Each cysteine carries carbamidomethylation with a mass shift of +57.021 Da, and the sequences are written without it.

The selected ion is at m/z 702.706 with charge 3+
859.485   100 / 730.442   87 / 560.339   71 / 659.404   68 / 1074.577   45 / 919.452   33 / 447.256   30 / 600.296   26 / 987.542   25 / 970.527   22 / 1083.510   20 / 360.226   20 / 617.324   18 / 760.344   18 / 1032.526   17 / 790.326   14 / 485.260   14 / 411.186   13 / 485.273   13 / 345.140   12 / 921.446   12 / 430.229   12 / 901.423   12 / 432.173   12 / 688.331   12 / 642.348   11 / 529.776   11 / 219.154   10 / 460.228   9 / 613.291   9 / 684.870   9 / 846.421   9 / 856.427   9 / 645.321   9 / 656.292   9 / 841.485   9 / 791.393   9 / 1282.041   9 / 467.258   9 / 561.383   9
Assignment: VFLQESTGGISQEAVLSNVK (0.99)
Chemical formula: C92H152N24O32 | Cleavages seen: 10 of 19 | Observed mass: 2105.096 Da
Annotated peaks:
859.485   100 (y8) / 730.442   87 (y7) / 560.339   71 (y5) / 659.404   68 (y6) / 1074.577   45 (y10) / 919.452   33 (b9) / 447.256   30 (y4) / 600.296   26 (b5-NH3) / 987.542   25 (y9) / 970.527   22 (y9-NH3) / 1083.510   20 (n/a) / 360.226   20 (b3) / 617.324   18 (b5) / 760.344   18 (n/a) / 1032.526   17 (b10) / 790.326   14 (n/a) / 485.260   14 (n/a) / 411.186   13 (n/a) / 485.273   13 (y9-H2O²⁺) / 345.140   12 (QES internal) / 921.446   12 (n/a) / 430.229   12 (y4-NH3) / 901.423   12 (b9-H2O) / 432.173   12 (n/a) / 688.331   12 (n/a) / 642.348   11 (y13-H2O²⁺) / 529.776   11 (n/a) / 219.154   10 (a2) / 460.228   9 (n/a) / 613.291   9 (n/a) / 684.870   9 (n/a) / 846.421   9 (n/a) / 856.427   9 (n/a) / 645.321   9 (n/a) / 656.292   9 (n/a) / 841.485   9 (y8-H2O) / 791.393   9 (n/a) / 1282.041   9 (n/a) / 467.258   9 (n/a) / 561.383   9 (n/a)

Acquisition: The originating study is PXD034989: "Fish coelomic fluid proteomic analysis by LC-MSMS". The enzyme used for digestion was trypsin. Tandem mass spectra were obtained on timsTOF Pro.